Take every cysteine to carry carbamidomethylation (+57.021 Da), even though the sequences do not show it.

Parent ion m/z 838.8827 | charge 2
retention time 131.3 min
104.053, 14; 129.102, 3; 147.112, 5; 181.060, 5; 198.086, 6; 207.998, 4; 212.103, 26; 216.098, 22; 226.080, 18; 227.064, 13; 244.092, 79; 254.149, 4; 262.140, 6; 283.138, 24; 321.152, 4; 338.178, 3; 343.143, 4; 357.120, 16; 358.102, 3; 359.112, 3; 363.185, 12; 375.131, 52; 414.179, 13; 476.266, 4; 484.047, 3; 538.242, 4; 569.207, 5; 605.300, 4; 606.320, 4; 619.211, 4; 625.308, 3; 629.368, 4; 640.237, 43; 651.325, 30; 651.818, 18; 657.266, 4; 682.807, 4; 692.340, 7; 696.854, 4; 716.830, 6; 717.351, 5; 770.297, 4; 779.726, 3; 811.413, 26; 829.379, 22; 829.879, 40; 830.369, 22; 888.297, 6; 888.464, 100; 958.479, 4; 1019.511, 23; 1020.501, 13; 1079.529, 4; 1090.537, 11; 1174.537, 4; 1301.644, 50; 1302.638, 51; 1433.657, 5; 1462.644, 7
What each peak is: {"147.11": "y1+", "262.14": "y2+", "363.19": "y3+", "476.27": "y4+", "692.34": "y6+", "888.46": "y8+", "1019.51": "y9+", "1090.54": "y10+", "1301.64": "y12+", "651.33": "y12++", "716.83": "y13++", "244.09": "b2+", "375.13": "b3+", "657.27": "b6+", "129.10": "y1-H2O+", "226.08": "b2-H2O+", "227.06": "b2-NH3+", "357.12": "b3-H2O+", "358.10": "b3-NH3+", "569.21": "b5-NH3+", "640.24": "b6-NH3+", "770.30": "b7-H2O+", "216.10": "a2+", "829.38": "precursor-H2O++", "829.88": "precursor-NH3++", "212.10": "int PN", "283.14": "int PNA", "343.14": "int MPN", "414.18": "int MPNA", "104.05": "immonium M", "1302.64": "y12+ 13C"}
Best hit: QDMPNAMPVSELTDK picked at isotope +1 (confidence 90%)
PTMs: none; Explained intensity: 80%; Bond coverage: 10 of 14; Protein: ADP-ribosylation factor 5 (ARF5, P84085); Residues: 128-142; Organism: Homo sapiens; Measured neutral mass: 1675.751 Da (M+1 peak); Order taken from the database: Q1-D2, P4-N5, P8-V9, S10-E11

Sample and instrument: The specimen is from Homo sapiens. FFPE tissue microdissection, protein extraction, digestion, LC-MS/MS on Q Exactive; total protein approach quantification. Recorded for this sample: material: colorectal tissue, microdissected cells (FFPE); clinical group: normal mucosa. The protease used was trypsin. Acquired with HCD fragmentation.